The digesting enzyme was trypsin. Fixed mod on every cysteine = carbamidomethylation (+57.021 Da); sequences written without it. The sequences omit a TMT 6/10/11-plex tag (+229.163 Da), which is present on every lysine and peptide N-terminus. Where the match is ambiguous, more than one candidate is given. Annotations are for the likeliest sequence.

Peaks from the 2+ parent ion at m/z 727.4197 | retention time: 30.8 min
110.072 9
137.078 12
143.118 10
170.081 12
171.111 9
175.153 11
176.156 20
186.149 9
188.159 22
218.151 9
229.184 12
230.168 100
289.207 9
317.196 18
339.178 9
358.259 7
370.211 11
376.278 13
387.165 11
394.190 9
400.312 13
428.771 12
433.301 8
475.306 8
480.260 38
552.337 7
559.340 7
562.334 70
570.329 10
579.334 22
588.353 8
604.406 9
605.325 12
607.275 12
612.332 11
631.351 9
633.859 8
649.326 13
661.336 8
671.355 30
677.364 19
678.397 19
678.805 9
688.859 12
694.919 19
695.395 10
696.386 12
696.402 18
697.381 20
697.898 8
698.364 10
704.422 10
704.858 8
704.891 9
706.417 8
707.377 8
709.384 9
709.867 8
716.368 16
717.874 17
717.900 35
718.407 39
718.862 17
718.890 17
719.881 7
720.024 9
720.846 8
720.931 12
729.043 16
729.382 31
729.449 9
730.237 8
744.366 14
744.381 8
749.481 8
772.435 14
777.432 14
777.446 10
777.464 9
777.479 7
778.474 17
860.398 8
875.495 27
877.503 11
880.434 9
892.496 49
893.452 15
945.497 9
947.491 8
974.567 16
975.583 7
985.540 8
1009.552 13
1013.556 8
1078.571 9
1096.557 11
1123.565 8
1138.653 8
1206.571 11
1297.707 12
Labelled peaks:
- cleaved tag, 230.17
- a1, 289.21
- b1, 317.20
- y1, 376.28
- b2, 480.26
- y3, 562.33
- b3, 579.33
- y4, 677.36
- b4, 678.40
- prec-H2O++, 718.41
- prec-NH3++, 718.89
- b5, 777.46
- y6, 875.50
- b6, 892.50
- y7, 974.57
- b8, 1078.57
Likeliest peptide: SYVVVN(+0.98)GEK [very high, 99%]
Theoretical neutral mass: 1452.8230 Da
Error: +1.3 ppm
Intensity explained: 33%
Neutral mass: 1452.825 Da
Stretches of unproven order: G7-E8